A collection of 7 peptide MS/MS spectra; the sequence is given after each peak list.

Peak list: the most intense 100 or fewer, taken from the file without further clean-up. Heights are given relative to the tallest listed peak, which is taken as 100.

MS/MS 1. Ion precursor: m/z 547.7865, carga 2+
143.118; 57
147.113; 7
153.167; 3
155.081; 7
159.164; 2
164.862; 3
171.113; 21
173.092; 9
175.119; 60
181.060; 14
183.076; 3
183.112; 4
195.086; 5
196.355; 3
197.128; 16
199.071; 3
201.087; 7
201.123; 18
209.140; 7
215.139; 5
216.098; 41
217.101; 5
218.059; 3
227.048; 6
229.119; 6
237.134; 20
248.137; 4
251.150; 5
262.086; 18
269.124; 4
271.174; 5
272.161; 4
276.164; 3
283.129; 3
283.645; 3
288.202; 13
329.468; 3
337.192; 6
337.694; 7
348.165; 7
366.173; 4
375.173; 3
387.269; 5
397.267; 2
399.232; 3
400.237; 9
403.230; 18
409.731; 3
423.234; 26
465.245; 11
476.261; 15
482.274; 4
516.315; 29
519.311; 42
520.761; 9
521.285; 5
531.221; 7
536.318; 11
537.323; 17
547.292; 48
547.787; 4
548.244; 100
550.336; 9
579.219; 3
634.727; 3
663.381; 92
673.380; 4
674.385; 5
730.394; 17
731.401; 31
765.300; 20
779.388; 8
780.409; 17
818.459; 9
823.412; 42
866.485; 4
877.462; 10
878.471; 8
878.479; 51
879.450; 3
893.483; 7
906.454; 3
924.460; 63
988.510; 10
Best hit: GITC(cam)FIVER
Chance of being right: 0.99
Competing matches: nothing close
Chemical formula: C48H79N13O14S
Intensity explained: 32%
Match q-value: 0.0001
Organism: Caenorhabditis elegans
Measured neutral mass: 1093.558 Da
Peak labels:
143.118: a2+
171.113: b2+
175.119: y1+
272.161: b3+
403.230: y3+
516.315: y4+
547.787: precursor++
663.381: y5+
823.412: y6+
906.454: y7-H2O+
924.460: y7+

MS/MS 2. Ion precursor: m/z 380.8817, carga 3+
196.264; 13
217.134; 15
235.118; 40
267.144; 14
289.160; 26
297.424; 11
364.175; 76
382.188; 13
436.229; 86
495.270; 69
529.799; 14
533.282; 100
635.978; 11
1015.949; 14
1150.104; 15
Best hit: HPFLLPFGGR
Chance of being right: 0.99
Competing matches: nothing close
Chemical formula: C56H81N15O11
Intensity explained: 79%
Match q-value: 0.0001
Organism: Caenorhabditis elegans
Measured neutral mass: 1139.623 Da
Peak labels:
235.118: b2+
267.144: y5++
289.160: y3+
364.175: b3-H2O+
436.229: y4+
495.270: b4+
533.282: y5+

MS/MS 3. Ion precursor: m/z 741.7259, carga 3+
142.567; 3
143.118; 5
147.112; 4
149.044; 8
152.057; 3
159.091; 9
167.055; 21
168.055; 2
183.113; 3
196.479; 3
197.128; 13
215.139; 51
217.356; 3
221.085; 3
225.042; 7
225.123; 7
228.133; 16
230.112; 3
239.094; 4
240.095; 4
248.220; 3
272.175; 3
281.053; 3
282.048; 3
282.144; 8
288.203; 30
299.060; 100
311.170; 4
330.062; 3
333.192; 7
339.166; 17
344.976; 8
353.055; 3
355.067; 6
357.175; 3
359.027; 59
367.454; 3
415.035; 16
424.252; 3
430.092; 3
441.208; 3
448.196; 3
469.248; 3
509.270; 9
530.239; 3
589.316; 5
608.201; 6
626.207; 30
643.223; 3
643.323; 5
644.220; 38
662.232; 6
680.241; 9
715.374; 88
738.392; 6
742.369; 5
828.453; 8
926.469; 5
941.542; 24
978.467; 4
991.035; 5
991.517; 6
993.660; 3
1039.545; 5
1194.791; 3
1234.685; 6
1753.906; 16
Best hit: EIGGLGMLSMGHVLIPQSDLR
Chance of being right: 0.90
Competing matches: nothing close
Chemical formula: C96H163N27O29S2
Intensity explained: 38%
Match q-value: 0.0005
Organism: Caenorhabditis elegans
Measured neutral mass: 2222.156 Da
Peak labels:
215.139: a2+
225.123: b2-H2O+
228.133: int(IGG)
282.144: b3-H2O+
288.203: y2+
339.166: b4-H2O+
357.175: b4+
509.270: b6-H2O+
715.374: y6+
828.453: y7+
941.542: y8+
991.035: y19++
1234.685: y11+
1753.906: y16+

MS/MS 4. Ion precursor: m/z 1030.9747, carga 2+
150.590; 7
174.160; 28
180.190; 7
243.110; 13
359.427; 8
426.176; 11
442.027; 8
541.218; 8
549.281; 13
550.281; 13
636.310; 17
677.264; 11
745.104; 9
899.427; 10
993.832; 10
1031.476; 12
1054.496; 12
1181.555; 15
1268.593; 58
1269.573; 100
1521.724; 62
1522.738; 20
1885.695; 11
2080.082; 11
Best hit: (pyro)-QWQNPGVSGATSTQSPYNR
Chance of being right: 0.90
Competing matches: nothing close
Chemical formula: C88H129N27O31
Intensity explained: 46%
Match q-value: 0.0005
Organism: Caenorhabditis elegans
Measured neutral mass: 2059.935 Da
Peak labels:
243.110: int(QN)
426.176: b3+
549.281: y4+
636.310: y5+
677.264: b6-NH3+
1181.555: y11+
1268.593: y12+
1521.724: y15+
1522.738: y15+ 13C

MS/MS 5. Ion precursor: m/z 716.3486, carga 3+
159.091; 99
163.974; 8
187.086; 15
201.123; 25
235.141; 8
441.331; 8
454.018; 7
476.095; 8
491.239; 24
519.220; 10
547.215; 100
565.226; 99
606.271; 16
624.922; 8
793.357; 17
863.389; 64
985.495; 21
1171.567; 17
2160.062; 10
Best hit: LGWGHFSTVWLAWDTQDK
Chance of being right: 0.90
Competing matches: nothing close
Chemical formula: C102H139N25O27
Intensity explained: 43%
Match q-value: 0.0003
Organism: Caenorhabditis elegans
Measured neutral mass: 2146.024 Da
Peak labels:
159.091: W immonium
201.123: int(TV)
606.271: y5+
863.389: y7+
985.495: b9+
1171.567: b10+

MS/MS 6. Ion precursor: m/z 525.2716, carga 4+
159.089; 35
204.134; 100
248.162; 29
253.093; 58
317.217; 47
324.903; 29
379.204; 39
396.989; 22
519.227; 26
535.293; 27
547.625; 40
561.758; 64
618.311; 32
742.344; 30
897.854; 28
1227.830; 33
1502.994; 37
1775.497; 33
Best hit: HDVDAVREEALNTLGVMTK
Chance of being right: 0.90
Competing matches: nothing close
Chemical formula: C88H148N26O31S
Intensity explained: 35%
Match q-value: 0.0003
Organism: Caenorhabditis elegans
Measured neutral mass: 2097.057 Da
Peak labels:
248.162: y2+
253.093: b2+
379.204: y3+
535.293: y5+
561.758: b10++
618.311: b11++

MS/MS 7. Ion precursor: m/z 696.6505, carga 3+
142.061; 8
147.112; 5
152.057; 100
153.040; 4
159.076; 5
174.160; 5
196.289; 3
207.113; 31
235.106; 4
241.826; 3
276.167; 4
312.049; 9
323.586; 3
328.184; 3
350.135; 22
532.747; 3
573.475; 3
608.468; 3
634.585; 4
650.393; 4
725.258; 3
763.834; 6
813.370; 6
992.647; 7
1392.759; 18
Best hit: SFDLVAVNDRVESC(cam)DM(ox)SK
Chance of being right: 0.90
Competing matches: nothing close
Chemical formula: C85H138N24O33S2
Intensity explained: 29%
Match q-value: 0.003
Organism: Caenorhabditis elegans
Measured neutral mass: 2086.930 Da
Peak labels:
147.112: y1+
207.113: a2+
235.106: b2+
350.135: b3+
725.258: y6-H2O+
763.834: y13++
813.370: y14++

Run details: Taxon: Caenorhabditis elegans. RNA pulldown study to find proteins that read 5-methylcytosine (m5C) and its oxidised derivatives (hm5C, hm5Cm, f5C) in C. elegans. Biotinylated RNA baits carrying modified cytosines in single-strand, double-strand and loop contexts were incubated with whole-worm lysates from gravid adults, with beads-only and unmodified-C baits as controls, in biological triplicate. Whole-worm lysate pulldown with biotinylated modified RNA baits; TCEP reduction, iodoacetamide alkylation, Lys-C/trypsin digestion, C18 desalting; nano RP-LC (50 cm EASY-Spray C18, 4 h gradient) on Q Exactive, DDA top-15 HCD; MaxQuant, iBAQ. The proteins were cleaved with trypsin. Spectrometer: Q Exactive. Fragment m/z values are singly charged equivalents where a charge could be assigned, and as recorded otherwise.